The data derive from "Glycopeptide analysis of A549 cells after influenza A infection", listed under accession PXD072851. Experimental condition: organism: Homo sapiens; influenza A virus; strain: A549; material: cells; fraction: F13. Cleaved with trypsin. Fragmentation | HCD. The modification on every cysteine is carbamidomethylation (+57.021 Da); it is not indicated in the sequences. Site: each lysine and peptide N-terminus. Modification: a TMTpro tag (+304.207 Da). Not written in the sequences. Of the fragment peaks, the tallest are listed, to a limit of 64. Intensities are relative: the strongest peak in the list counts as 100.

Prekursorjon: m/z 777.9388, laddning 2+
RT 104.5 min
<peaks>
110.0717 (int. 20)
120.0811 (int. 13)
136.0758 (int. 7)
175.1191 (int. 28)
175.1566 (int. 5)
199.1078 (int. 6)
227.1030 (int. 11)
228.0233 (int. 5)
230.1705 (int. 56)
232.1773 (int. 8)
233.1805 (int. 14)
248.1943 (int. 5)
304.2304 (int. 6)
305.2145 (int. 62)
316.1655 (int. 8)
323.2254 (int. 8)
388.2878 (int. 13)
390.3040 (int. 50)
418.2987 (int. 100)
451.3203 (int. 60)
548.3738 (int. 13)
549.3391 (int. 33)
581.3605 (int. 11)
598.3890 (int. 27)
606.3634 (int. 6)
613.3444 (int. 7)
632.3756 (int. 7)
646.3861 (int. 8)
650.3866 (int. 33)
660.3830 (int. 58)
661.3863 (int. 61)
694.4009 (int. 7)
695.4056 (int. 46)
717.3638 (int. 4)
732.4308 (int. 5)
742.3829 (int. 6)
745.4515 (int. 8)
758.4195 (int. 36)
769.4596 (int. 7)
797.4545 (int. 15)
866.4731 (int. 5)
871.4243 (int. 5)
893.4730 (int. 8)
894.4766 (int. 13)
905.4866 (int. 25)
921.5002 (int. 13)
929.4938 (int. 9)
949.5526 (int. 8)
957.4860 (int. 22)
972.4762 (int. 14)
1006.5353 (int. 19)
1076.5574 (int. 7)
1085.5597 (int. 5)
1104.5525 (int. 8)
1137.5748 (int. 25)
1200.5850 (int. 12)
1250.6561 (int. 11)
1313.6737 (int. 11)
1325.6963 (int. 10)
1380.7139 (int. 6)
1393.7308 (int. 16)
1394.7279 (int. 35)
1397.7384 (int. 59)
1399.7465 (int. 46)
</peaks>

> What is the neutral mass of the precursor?
1553.863 Da, obtained as 2 × (m/z − 1.00728).

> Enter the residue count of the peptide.
7 residues long.

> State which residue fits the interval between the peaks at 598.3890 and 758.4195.
The spacing of 160.0305 matches cysteine (C) with carbamidomethylation, whose residue mass is 160.0306.

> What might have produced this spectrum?
1. IMTFCFK	0.99

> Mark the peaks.
immonium F = 120.0811; tag ion = 305.2145; a1 = 390.3040; b1 = 418.2987; y1 = 451.3203; b2 = 549.3391; y2-NH3 = 581.3605; y2 = 598.3890; b3-H2O = 632.3756; b3 = 650.3866; y3 = 758.4195; a4 = 769.4596; b4 = 797.4545; y4 = 905.4866; a5 = 929.4938; b5 = 957.4860; y5 = 1006.5353; a6 = 1076.5574; b6 = 1104.5525; y6 = 1137.5748